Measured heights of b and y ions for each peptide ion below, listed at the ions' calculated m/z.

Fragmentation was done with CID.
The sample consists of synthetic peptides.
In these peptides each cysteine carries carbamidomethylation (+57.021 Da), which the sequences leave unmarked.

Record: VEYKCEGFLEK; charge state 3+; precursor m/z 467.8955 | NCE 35
	147.113=1 y1
	195.123=1 y3++
	229.118=9 b2
	260.642=1 b4++
	268.658=1 y4++
	276.155=1 y2
	297.168=1 y5++
	340.657=1 b5++
	389.239=1 y3
	392.182=1 b3
	405.179=1 b6++
	433.689=1 b7++
	441.705=1 y7++
	505.752=3 y8++
	507.223=1 b8++
	520.277=1 b4
	536.308=1 y4
	563.766=1 b9++
	587.284=100 y9++
	593.329=2 y5
	628.287=1 b10++
	651.805=26 y10++
	680.307=1 b5
	722.372=1 y6
	809.350=1 b6
	866.371=1 b7
	882.403=2 y7
	1010.498=1 y8
	1013.440=1 b8
	1126.524=1 b9

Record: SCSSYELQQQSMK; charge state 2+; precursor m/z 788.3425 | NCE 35
	248.070=10 b2
	278.153=7 y2
	335.102=5 b3
	365.185=37 y3
	375.184=1 y6++
	422.134=4 b4
	493.244=35 y4
	496.247=1 y8++
	577.779=2 y9++
	585.197=14 b5
	621.295=72 y10++
	621.302=72 y5
	664.811=9 y11++
	714.240=21 b6
	744.827=6 y12++
	749.361=96 y6
	827.324=26 b7
	862.445=91 y7
	955.383=31 b8
	991.488=100 y8
	1083.441=25 b9
	1154.551=44 y9
	1211.500=35 b10
	1241.583=32 y10
	1298.532=11 b11
	1328.615=60 y11
	1429.572=13 b12

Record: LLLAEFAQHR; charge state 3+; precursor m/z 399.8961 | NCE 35
	175.119=1 y1
	220.622=1 y3++
	227.175=12 b2
	256.140=1 y4++
	312.178=1 y2
	329.675=1 y5++
	340.259=1 b3
	394.196=1 y6++
	411.297=1 b4
	429.714=6 y7++
	440.236=1 y3
	486.257=100 y8++
	511.274=1 y4
	512.285=1 b9++
	540.339=1 b5
	542.799=8 y9++
	658.342=1 y5
	687.408=1 b6
	758.445=1 b7
	787.385=1 y6
	858.422=1 y7
	886.503=1 b8

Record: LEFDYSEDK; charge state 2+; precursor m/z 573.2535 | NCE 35
	239.611=1 y4++
	243.134=31 b2
	262.140=2 y2
	390.202=3 b3
	391.182=2 y3
	452.190=3 y7++
	478.214=6 y4
	505.229=4 b4
	516.711=1 y8++
	641.278=7 y5
	668.293=3 b5
	755.325=1 b6
	756.305=14 y6
	884.367=2 b7
	903.373=100 y7
	999.394=2 b8
	1032.416=5 y8

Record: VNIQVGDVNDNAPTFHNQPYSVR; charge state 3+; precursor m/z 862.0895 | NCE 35
	274.187=1 y2
	311.171=1 y5++
	327.203=30 b3
	361.219=4 y3
	432.222=1 y7++
	455.261=51 b4
	500.752=2 y8++
	524.283=2 y4
	554.330=74 b5
	611.351=11 b6
	621.336=27 y5
	624.810=4 y10++
	673.336=100 y11++
	708.855=25 y12++
	726.378=24 b7
	749.394=8 y6
	765.876=63 y13++
	825.446=32 b8
	918.437=3 b17++
	939.489=6 b9
	1000.496=16 y8
	1030.993=1 b19++
	1054.516=9 b10
	1147.564=5 y9
	1156.041=1 b21++
	1239.596=18 b12
	1336.649=2 b13
	1345.665=10 y11
	1416.702=1 y12
	1530.745=3 y13
	1584.765=1 b15
	1645.772=1 y14

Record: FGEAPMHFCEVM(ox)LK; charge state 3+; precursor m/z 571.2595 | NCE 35
	204.120=1 y3++
	205.097=16 b2
	260.197=6 y2
	318.175=1 y5++
	334.140=13 b3
	385.668=4 b7++
	398.191=2 y6++
	405.177=15 b4
	407.232=3 y3
	459.202=5 b8++
	471.725=6 y7++
	502.230=7 b5
	506.301=4 y4
	539.218=7 b9++
	540.254=8 y8++
	603.739=3 b10++
	605.774=3 y9++
	633.270=1 b6
	635.343=4 y5
	653.273=1 b11++
	654.301=78 y10++
	689.819=85 y11++
	754.341=94 y12++
	770.329=3 b7
	782.852=100 y13++
	783.333=100 b13++
	795.374=3 y6
	917.397=2 b8
	942.442=4 y7
	1077.428=1 b9
	1079.501=1 y8
	1210.542=1 y9
	1307.594=1 y10

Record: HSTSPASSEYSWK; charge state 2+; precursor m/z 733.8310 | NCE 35
	225.098=21 b2
	291.138=1 b6++
	326.146=3 b3
	333.192=12 y2
	378.170=2 b8++
	400.185=1 y6++
	413.178=12 b4
	420.224=12 y3
	442.691=1 b9++
	443.701=1 y7++
	479.219=1 y8++
	524.223=2 b10++
	527.746=7 y9++
	571.262=5 y10++
	581.268=6 b6
	583.287=29 y4
	660.778=2 b12++
	665.302=3 y12++
	668.300=9 b7
	712.330=13 y5
	755.332=3 b8
	799.362=12 y6
	884.374=19 b9
	886.394=16 y7
	957.431=8 y8
	1047.438=13 b10
	1054.484=100 y9
	1134.470=13 b11
	1141.516=60 y10
	1242.564=100 y11
	1320.549=12 b12
	1329.596=51 y12

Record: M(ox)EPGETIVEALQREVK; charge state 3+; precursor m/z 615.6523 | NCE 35
	188.116=1 y3++
	246.181=1 y2
	266.166=1 y4++
	277.085=4 b2
	330.195=1 y5++
	374.138=1 b3
	375.224=1 y3
	422.256=1 y7++
	431.159=1 b4
	531.325=1 y4
	536.311=1 y9++
	560.202=1 b5
	643.377=2 y11++
	661.250=1 b6
	707.899=1 y12++
	735.867=1 b13++
	736.409=2 y13++
	772.468=1 y6
	774.334=1 b7
	784.936=100 y14++
	800.388=2 b14++
	843.505=1 y7
	849.457=3 y15++
	849.922=3 b15++
	873.402=1 b8
	972.547=1 y8
	1002.445=1 b9
	1071.616=1 y9
	1073.482=1 b10
	1186.566=1 b11
	1285.747=1 y11
	1314.625=1 b12

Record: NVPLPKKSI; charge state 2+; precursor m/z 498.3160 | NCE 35
	214.119=14 b2
	219.134=1 y2
	238.166=1 y4++
	286.692=1 y5++
	311.171=1 b3
	325.205=1 b6++
	343.234=1 y6++
	347.229=1 y3
	391.760=100 y7++
	424.255=2 b4
	432.769=4 b8++
	441.295=3 y8++
	521.308=1 b5
	572.377=11 y5
	649.403=1 b6
	685.461=1 y6
	777.498=4 b7
	782.513=87 y7
	864.530=2 b8
	881.582=1 y8

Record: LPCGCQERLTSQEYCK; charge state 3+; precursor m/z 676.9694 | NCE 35
	211.144=1 b2
	235.607=1 y3++
	300.128=1 y4++
	307.143=3 y2
	364.158=1 y5++
	371.175=4 b3
	407.674=1 y6++
	428.196=1 b4
	458.197=1 y7++
	470.207=6 y3
	501.218=3 b8++
	514.740=1 y8++
	557.760=2 b9++
	588.227=1 b5
	592.790=6 y9++
	599.249=4 y4
	608.284=2 b10++
	651.800=2 b11++
	657.311=4 y10++
	715.829=2 b12++
	716.285=2 b6
	721.341=4 y11++
	727.308=1 y5
	780.351=9 b13++
	801.356=8 y12++
	814.340=7 y6
	829.867=51 y13++
	845.328=2 b7
	861.882=4 b14++
	909.882=100 y14++
	915.388=4 y7
	941.898=3 b15++
	958.408=34 y15++
	1001.429=1 b8
	1028.472=2 y8
	1114.513=1 b9
	1184.573=1 y9
	1215.561=1 b10
	1302.593=1 b11
	1430.651=1 b12
	1559.694=1 b13
	1722.757=1 b14